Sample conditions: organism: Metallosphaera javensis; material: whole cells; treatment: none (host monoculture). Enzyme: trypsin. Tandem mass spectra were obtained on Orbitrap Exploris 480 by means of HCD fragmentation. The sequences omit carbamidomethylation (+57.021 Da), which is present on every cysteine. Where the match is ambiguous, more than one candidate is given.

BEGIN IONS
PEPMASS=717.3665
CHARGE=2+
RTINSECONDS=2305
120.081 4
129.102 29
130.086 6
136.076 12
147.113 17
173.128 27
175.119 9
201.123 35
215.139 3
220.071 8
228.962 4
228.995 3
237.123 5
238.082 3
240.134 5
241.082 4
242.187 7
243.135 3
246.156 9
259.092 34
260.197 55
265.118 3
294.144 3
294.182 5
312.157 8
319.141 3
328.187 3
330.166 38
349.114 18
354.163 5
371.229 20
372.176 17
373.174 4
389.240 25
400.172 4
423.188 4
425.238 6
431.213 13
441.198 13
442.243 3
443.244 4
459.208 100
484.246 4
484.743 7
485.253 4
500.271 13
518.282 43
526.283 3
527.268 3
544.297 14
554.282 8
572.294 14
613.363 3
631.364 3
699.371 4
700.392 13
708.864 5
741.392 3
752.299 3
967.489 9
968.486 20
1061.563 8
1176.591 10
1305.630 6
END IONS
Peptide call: KEN(+0.98)GEYVVEIPR
Chance of being right: 0.65
Precursor neutral mass: 1432.718 Da
What each peak is: y(1)+ +R (175.119); y(5)+ (613.363); y(9)+ (1061.563); y(10)+ +N(+0.98) (1176.591); y(11)+ +E (1305.630); b(3)+ +KEN(+0.98) (373.174); b(2)-H2O+ (240.134); Y immonium (136.076)